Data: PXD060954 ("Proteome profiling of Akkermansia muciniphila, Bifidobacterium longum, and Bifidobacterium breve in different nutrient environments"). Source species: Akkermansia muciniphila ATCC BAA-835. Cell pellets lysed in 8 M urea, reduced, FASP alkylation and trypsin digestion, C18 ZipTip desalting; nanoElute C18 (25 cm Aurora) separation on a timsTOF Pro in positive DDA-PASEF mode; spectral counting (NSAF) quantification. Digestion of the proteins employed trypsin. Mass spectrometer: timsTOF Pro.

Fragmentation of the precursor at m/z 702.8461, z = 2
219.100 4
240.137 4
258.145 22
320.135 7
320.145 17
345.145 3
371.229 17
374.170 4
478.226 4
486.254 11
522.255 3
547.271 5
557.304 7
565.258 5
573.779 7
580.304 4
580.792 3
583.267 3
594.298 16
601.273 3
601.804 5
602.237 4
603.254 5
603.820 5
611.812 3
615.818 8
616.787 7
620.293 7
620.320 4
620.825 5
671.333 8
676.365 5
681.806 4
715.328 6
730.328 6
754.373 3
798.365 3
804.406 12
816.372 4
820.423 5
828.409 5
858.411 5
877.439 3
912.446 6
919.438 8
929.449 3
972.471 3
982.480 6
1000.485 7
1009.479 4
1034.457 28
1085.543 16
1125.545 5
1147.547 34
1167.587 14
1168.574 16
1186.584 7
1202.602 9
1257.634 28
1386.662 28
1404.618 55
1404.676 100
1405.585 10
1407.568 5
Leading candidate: SGILDDEKGGITAE
Estimated confidence: 99%
Modified residues: none; Elemental formula: C58H97N15O25; Theoretical neutral mass: 1403.6780 Da; Explained intensity: 55%; Backbone bonds with an ion: 10 of 13; Species: Akkermansia muciniphila; Measured neutral mass: 1403.678 Da; Order not shown by the fragments: S1-I3
Annotated peaks: 1404.676: prec, 1147.547: y11, 1034.457: y10, 1257.634: b13, 258.145: b3, 371.229: b4, 320.145: y3, 1168.574: b12-H2O, 1085.543: b11, 804.406: y8, 486.254: b5, 919.438: y9, 1186.584: b12, 730.328: b7, 620.825: b13-H2O^2+ isotope, 547.271: y6, 858.411: b8, 219.100: y2, 620.320: b13-H2O^2+, 478.226: b10-NH3^2+, 240.137: b3-H2O, 583.267: b6-H2O, 972.471: b10, 601.273: b6